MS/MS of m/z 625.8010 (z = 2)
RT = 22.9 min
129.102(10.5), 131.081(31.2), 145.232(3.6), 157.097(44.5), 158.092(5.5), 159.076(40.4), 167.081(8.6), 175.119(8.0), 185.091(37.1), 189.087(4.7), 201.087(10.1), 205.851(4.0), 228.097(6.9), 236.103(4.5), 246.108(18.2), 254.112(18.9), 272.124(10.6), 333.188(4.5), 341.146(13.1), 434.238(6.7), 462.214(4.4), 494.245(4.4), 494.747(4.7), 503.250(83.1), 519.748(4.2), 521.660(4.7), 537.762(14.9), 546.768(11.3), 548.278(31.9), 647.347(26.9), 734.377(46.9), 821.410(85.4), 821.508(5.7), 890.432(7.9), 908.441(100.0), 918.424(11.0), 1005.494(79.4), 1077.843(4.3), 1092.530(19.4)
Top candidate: SASPSSSVNTGTR
Estimated probability: 99%
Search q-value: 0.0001 | Neutral mass: 1249.587 Da
Explained peaks: 131.081 a2+, 157.097 internal SP-CO, 158.092 y1-NH3+, 159.076 b2+, 167.081 internal SP-H2O, 175.119 y1+, 185.091 internal SP, 228.097 b3-H2O+, 246.108 b3+, 254.112 internal SPS-H2O, 272.124 internal SPS, 333.188 y3+, 434.238 y4+, 494.245 y10-H2O++, 494.747 y10-H2O++ isotope, 503.250 y10++, 537.762 y11-H2O++, 546.768 y11++, 548.278 y5+, 647.347 y6+, 734.377 y7+, 821.410 y8+, 890.432 y9-H2O+, 908.441 y9+, 1005.494 y10+, 1092.530 y11+

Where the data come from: Biological source: Marchantia polymorpha. The proteins underwent trypsin digestion. The fragmentation method was HCD, and the measurements were made on Orbitrap Exploris 480.